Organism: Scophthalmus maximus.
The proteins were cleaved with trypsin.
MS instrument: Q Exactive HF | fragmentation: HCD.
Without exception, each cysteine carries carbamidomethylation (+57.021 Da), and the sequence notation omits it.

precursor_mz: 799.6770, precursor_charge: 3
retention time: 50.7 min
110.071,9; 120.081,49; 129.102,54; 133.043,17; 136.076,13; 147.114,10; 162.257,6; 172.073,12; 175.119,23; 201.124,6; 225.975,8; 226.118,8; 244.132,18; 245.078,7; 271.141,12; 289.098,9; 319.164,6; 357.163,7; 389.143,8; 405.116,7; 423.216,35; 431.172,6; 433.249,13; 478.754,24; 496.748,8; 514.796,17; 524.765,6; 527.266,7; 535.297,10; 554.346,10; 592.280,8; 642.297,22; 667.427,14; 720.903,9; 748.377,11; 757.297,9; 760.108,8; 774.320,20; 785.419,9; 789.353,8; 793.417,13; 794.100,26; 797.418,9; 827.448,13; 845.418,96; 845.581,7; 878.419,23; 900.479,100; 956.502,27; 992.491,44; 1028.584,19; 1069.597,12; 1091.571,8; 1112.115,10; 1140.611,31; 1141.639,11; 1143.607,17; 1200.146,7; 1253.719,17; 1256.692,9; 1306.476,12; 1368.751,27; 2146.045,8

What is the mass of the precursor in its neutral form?
Result 2396.009 Da; calc: (m/z − 1.00728) × 3.

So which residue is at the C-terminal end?
K = lysine.

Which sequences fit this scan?
- GNVCEDVDECQVFPGVCIN[+0.9840]GK: 0.95

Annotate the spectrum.
147.114 y1 +K, 319.164 y3 +N[+0.9840]G, 592.280 y5 +CI, 748.377 y7 +GV, 845.418 y8 +P, 423.216 y8^2+, 992.491 y9 +F, 496.748 y9^2+, 1091.571 y10 +V, 172.073 b2 +GN, 271.141 b3 +V, 431.172 b4 +C, 774.320 b7 +EDV, 1306.476 b11, 129.102 y1-H2O, 757.297 b7-NH3, 527.266 int PGVCI, 642.297 int PGVCIN[+0.9840], 120.081 Imm-F, 133.043 Imm-C(cam)